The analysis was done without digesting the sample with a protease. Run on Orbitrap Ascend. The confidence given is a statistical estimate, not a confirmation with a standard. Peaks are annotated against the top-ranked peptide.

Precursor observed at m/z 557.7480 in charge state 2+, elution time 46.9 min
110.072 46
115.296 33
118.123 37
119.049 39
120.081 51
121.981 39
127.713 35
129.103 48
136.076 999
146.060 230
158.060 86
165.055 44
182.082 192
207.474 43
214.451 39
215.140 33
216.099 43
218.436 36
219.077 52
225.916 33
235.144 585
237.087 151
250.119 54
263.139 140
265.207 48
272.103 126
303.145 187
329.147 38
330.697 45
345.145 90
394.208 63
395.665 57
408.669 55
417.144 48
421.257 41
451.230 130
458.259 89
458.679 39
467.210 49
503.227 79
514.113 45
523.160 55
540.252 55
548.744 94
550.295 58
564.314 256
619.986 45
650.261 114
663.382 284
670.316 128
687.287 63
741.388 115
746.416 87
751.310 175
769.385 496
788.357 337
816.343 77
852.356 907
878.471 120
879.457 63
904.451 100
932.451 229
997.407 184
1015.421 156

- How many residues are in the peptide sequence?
  The peptide has 9 residues.

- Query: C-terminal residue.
  That is phenylalanine (F).

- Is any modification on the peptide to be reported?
  Yes (oxidation on M5).

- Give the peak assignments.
  y2 at 303.145 | y4 at 503.227 | y5 at 650.261 | y6 at 751.310 | y7 at 852.356 | y8 at 1015.421 | b2 at 263.139 | y7-CH4SO at 788.357 | y8-H2O at 997.407 | a2 at 235.144 | precursor-H2O++ at 548.744 | imm H at 110.072 | imm F at 120.081 | imm Y at 136.076

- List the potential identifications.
  1. VYTTM(+15.99)AEHF (secure)